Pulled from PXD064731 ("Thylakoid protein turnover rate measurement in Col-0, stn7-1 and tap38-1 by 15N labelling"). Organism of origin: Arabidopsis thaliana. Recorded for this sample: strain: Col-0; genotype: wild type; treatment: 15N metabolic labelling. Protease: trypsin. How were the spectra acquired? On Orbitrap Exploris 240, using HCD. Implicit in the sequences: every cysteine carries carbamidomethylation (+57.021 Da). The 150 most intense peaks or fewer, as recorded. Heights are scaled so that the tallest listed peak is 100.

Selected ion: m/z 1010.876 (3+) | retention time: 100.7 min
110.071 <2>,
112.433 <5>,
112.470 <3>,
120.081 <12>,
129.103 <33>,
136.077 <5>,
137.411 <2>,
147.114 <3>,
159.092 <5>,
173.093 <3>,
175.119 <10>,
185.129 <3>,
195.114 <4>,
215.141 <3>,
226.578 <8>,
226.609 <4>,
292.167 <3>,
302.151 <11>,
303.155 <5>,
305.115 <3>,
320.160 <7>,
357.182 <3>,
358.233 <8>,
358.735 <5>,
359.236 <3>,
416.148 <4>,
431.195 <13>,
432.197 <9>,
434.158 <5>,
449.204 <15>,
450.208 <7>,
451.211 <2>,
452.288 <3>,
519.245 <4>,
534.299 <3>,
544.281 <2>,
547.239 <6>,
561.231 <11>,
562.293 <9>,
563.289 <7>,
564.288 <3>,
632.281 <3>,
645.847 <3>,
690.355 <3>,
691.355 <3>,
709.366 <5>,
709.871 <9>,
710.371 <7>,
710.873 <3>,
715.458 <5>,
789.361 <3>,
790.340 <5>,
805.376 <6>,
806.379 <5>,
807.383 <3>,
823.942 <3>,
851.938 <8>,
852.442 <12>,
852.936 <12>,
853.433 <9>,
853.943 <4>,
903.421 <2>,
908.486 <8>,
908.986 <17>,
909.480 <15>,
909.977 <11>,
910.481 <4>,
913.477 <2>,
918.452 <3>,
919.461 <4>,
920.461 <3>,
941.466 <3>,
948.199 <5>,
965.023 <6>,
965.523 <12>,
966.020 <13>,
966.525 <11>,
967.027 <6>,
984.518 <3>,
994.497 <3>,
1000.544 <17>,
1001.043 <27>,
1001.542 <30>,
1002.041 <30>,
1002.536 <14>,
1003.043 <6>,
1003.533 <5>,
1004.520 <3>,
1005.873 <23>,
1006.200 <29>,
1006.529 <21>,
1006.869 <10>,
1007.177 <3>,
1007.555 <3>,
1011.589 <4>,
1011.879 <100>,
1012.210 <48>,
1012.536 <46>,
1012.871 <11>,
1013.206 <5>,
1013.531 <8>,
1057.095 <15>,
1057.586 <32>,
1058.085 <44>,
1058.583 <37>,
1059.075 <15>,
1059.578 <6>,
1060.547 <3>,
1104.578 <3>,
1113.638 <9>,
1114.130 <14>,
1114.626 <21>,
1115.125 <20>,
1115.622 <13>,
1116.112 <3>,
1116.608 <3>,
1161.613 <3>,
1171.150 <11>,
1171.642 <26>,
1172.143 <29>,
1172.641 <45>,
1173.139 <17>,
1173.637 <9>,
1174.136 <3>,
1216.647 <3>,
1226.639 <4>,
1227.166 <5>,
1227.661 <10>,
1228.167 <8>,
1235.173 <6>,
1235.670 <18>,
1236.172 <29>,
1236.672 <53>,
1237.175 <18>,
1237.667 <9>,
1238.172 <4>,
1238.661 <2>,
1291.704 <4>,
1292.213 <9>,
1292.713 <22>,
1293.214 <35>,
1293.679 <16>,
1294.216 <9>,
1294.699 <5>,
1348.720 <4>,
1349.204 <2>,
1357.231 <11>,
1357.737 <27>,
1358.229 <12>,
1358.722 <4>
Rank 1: (fo)-YKELQDIIAILGLDELSEEDRLTVAR
Confidence: 0.85
Not ruled out: n/a
Modifications: formylation on the N-terminus; Taxon: Arabidopsis thaliana; Measured neutral mass: 3029.606 Da
What each peak is:
1172.641 y21 2+ 13C3
1293.214 y23 2+ 13C3
1001.542 y18 2+ 13C2
1002.041 y18 2+ 13C3
1172.143 y21 2+ 13C2
1001.043 y18 2+ 13C
1171.642 y21 2+ 13C
1292.713 y23 2+ 13C2
1000.544 y18 2+
908.986 y16 2+ 13C
909.480 y16 2+ 13C2
1057.095 y19 2+
449.204 b3
431.195 b3-H2O
966.020 y17 2+ 13C2
852.936 y15 2+ 13C2
965.523 y17 2+ 13C
852.442 y15 2+ 13C
302.151 b2-H2O
1171.150 y21 2+
966.525 y17 2+ 13C3
909.977 y16 2+ 13C3
175.119 y1
562.293 b4
1292.213 y23 2+ 13C
853.433 y15 2+ 13C3
1113.638 y20 2+
908.486 y16 2+
851.938 y15 2+
358.233 y6 2+
320.160 b2
450.208 b3 13C
805.376 b6
1235.173 y22 2+
965.023 y17 2+
303.155 b2-H2O 13C
709.366 y12 2+
358.735 y6 2+ 13C
136.077 imm Y
715.458 y6
806.379 b6 13C
1226.639 y22-NH3 2+
1291.704 y23 2+
807.383 b6 13C2
690.355 b5
359.236 y6 2+ 13C2
534.299 a4
292.167 a2
918.452 b7
691.355 b5 13C
544.281 b4-H2O
451.211 b3 13C2